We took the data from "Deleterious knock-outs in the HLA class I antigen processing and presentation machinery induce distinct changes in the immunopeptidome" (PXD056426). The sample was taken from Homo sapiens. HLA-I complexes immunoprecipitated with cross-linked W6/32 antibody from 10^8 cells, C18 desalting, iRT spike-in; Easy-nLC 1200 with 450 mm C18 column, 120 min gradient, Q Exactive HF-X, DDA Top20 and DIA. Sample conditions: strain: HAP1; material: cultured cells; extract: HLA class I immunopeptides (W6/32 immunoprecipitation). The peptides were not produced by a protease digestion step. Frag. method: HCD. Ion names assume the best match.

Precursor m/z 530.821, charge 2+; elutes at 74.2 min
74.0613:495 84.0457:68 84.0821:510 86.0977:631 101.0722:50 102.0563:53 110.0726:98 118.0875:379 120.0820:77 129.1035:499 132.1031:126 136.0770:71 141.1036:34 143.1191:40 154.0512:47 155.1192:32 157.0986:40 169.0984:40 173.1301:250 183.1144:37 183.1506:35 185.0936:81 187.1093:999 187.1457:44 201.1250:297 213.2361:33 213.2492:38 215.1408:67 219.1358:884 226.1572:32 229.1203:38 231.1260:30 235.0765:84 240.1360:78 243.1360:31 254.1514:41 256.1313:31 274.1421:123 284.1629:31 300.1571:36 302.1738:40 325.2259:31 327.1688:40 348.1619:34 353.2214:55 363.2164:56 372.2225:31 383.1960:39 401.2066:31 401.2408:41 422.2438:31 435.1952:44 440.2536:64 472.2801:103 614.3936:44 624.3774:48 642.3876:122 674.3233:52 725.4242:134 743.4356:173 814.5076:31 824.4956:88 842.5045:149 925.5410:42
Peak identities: 118.09 -> y1, 219.14 -> y2, 472.28 -> b4, 642.39 -> b6, 743.44 -> b7, 372.22 -> b7(2+), 842.50 -> b8, 201.13 -> y2-H2O, 401.24 -> y4-H2O, 325.23 -> b3-H2O, 624.38 -> b6-H2O, 725.42 -> b7-H2O, 363.22 -> b7-H2O(2+), 824.50 -> b8-H2O, 925.54 -> b9-H2O, 614.39 -> a6, 814.51 -> a8, 284.16 -> int TVT-H2O, 300.16 -> int IEG, 302.17 -> int TVT, 401.21 -> int TIEG, 74.06 -> immonium T, 84.05 -> immonium E-H2O, 84.08 -> immonium K-NH3, 86.10 -> immonium L/I, 102.06 -> immonium E
Match: KTIEGITVTV
Probability: 0.99
Mods: none
Bond coverage: 5 of 9
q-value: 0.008
Protein match: AP-3 complex subunit mu-1 (AP3M1, Q9Y2T2)
Location: 303-312
Species: Homo sapiens
Precursor neutral mass: 1059.627 Da